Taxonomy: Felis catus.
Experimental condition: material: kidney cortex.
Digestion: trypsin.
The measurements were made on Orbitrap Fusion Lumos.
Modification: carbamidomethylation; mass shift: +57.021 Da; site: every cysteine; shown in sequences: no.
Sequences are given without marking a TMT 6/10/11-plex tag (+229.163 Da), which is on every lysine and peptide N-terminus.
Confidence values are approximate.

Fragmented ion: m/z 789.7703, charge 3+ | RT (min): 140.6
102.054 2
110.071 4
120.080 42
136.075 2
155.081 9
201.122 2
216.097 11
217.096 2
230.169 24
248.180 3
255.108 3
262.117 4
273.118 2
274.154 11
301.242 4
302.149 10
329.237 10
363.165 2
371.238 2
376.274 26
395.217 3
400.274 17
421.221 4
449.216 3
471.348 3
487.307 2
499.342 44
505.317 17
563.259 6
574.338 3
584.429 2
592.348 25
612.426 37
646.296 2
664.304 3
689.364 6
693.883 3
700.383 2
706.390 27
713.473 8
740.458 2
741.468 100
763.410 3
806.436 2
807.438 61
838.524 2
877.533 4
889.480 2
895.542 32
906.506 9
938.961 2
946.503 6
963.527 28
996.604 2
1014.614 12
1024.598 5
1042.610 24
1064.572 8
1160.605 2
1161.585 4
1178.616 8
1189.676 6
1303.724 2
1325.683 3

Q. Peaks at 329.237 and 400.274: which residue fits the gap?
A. Here the gap is 71.037, a match for alanine (A) with its residue mass of 71.037.

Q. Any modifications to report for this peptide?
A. No modifications to list.

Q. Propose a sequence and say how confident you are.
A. VAVIEPGFFNTGVTNSEK
Est. probability: 99%
Runners-up: none found

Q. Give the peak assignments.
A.
376.27,y1
505.32,y2
592.35,y3
706.39,y4
807.44,y5
906.51,y6
963.53,y7
1064.57,y8
1178.62,y9
1325.68,y10
329.24,b1
400.27,b2
499.34,b3
612.43,b4
741.47,b5
838.52,b6
895.54,b7
1042.61,b8
1189.68,b9
1303.72,b10
487.31,y2-H2O
574.34,y3-H2O
689.36,y4-NH3
395.22,y5-H2O^2+
889.48,y6-NH3
946.50,y7-NH3
1160.61,y9-H2O
1161.59,y9-NH3
877.53,b7-H2O
1024.60,b8-H2O
301.24,a1
471.35,a3
584.43,a4
713.47,a5
1014.61,a8
155.08,internal-PG
201.12,internal-VT
216.10,internal-NT
255.11,internal-NTG-H2O
262.12,internal-FN
273.12,internal-NTG
302.15,internal-PGF
363.17,internal-FNT
449.22,internal-PGFF
563.26,internal-PGFFN
664.30,internal-PGFFNT
102.05,Imm-E
120.08,Imm-F
230.17,tag ion